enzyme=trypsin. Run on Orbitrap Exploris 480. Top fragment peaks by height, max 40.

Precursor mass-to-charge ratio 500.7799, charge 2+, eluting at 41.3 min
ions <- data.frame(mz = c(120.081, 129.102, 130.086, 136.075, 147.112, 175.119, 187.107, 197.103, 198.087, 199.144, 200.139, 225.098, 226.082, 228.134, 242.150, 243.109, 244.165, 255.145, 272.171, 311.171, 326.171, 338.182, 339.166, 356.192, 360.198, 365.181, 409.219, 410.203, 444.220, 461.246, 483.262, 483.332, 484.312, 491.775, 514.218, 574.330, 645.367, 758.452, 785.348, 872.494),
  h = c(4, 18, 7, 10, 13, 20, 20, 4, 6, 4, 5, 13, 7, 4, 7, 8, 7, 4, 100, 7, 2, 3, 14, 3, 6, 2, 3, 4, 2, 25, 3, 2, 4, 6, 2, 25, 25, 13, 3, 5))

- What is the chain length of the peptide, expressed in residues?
  The peptide has 9 residues.

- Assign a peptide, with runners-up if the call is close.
  QNLAITANR (confidence 0.99)

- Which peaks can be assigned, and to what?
  175.119 is y1; 200.139 is internal NL-CO; 225.098 is b2-H2O; 226.082 is b2-NH3; 228.134 is internal NL; 243.109 is b2; 338.182 is b3-H2O; 339.166 is b3-NH3; 356.192 is b3; 360.198 is y3; 409.219 is b4-H2O; 410.203 is b4-NH3; 444.220 is y4-NH3; 461.246 is y4; 491.775 is precursor-H2O++; 574.330 is y5; 645.367 is y6; 758.452 is y7; 872.494 is y8

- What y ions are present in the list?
  y1, y3, y4, y5, y6, y7 and y8.

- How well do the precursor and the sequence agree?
  Theoretical m/z 500.7803; mass error -0.9 ppm.